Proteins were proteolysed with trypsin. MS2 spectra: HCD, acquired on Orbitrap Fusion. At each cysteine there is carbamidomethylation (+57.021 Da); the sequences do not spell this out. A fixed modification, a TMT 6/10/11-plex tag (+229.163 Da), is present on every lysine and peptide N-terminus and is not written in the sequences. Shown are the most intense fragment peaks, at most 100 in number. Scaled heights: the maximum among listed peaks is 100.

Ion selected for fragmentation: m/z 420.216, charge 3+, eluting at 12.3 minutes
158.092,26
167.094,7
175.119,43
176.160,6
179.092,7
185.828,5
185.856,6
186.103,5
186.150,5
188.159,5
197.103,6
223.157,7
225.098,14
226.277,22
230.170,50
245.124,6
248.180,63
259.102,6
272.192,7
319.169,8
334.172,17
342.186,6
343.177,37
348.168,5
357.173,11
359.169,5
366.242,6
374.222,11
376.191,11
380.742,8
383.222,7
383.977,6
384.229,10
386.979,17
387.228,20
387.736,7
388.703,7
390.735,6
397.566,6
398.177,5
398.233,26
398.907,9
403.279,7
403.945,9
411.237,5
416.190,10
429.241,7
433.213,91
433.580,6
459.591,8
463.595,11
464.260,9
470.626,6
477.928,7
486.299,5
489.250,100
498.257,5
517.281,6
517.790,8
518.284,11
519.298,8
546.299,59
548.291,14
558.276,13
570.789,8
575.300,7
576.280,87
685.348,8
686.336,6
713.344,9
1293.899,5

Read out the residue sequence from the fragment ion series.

The neutral mass is 1257.626 Da for the 3+ precursor at m/z 420.216.

y ladder, starting at 19.018 for water plus a proton, read from the C-terminus:
y1 175.119: +156.101 = R
y3 319.169: +144.050 = a mass that would fit G + S
y4 376.191: +57.022 = G
y5 433.213: +57.022 = G
y6 546.299: +113.086 = L/I
Whole peptide (MH+) minus the last y ion: 712.33 = a stretch that the mass alone does not identify

b fragments, read from the N-terminus, starting with one proton (1.007):
b2 374.222: +373.215 = a mass that would fit G + S, after taking off the terminal +229.16
b3 489.250: +115.028 = D
b4 576.280: +87.030 = S
b5 713.344: +137.064 = H

These singly charged ions give only part of the sequence: [gap 373.215]DSHLGG[gap 144.050]R. Each L may be isoleucine.

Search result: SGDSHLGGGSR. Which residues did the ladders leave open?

The gap of 373.215 is (+229.16)-SG, calculated 373.216.
The gap of 144.050 is GS, calculated 144.053.
Whole peptide: calculated 1257.626 Da, measured 1257.626.

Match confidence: confident
Peak annotations: 489.250 (b3); 433.213 (y5); 576.280 (b4); 546.299 (y6); 230.170 (whole tag); 175.119 (y1); 158.092 (y1-NH3); 225.098 (int SH); 558.276 (b4-H2O); 376.191 (y4); 357.173 (b5^2); 374.222 (b2); 416.190 (y5-NH3); 713.344 (b5); 319.169 (y3); 685.348 (a5); 197.103 (int SH-CO); 245.124 (y2-NH3); 259.102 (int GGGS); 342.186 (y7^2); 359.169 (y4-NH3); 348.168 (b5-H2O^2)